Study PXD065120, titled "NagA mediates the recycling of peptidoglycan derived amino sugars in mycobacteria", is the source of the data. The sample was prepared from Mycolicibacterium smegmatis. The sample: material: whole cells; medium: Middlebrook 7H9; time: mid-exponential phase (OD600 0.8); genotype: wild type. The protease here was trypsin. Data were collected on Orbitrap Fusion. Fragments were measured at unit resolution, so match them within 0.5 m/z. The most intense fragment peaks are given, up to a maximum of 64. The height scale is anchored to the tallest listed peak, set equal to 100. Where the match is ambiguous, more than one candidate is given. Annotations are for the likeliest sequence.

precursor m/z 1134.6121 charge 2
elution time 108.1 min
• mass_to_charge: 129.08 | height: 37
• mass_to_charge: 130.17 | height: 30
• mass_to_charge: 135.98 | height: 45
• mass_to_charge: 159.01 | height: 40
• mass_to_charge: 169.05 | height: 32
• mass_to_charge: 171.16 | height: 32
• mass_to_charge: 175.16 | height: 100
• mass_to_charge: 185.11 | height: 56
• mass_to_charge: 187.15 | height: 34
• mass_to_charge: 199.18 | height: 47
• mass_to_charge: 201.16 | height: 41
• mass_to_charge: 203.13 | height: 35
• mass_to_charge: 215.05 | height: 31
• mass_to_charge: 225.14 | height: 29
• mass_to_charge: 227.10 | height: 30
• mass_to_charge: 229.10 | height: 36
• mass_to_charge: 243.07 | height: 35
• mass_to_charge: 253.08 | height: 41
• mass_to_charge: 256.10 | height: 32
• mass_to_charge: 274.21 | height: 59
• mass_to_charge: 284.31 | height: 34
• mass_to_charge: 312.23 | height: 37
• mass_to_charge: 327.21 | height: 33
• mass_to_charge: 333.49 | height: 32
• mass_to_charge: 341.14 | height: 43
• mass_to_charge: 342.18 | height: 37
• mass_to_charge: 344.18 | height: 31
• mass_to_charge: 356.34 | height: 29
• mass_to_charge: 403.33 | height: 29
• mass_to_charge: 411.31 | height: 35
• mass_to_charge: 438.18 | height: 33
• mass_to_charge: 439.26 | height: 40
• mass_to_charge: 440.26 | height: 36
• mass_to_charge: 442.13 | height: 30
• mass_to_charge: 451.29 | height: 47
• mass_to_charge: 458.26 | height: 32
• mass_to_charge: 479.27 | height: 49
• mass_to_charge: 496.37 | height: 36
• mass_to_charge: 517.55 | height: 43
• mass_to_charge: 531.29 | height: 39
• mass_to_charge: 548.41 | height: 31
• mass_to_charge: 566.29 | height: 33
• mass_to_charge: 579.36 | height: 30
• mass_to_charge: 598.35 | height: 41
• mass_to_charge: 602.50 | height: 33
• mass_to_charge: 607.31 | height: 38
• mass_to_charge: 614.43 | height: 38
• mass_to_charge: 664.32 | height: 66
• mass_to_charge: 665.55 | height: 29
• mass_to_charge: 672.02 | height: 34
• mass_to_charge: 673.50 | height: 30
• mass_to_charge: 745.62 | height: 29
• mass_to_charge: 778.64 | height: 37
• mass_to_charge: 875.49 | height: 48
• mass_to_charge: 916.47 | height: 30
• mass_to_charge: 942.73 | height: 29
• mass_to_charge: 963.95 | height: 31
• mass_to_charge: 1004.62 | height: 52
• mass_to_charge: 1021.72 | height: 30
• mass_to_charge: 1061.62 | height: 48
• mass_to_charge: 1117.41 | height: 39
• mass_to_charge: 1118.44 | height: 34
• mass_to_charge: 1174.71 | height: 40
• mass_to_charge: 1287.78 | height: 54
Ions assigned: 175.16 -> y1+ | 199.18 -> a2+ | 227.10 -> b2+ | 479.27 -> b4+ | 531.29 -> y5+ | 579.36 -> a5+ | 602.50 -> y6+ | 607.31 -> b5+ | 664.32 -> b6+ | 673.50 -> y7+ | 875.49 -> y9+ | 1021.72 -> y20++ | 1061.62 -> y11+ | 1174.71 -> y12+ | 1287.78 -> y13+
Best hit: IIDHQGLGFLLADMAAAVVSAR
Confidence: 0.99
Modified residues: none; Calculated monoisotopic mass: 2267.2096 Da; Cleavages seen: 12 of 21; From protein: Acyl-CoA dehydrogenase (MSMEG_0108, A0QNN6); Protein's organism: Mycolicibacterium smegmatis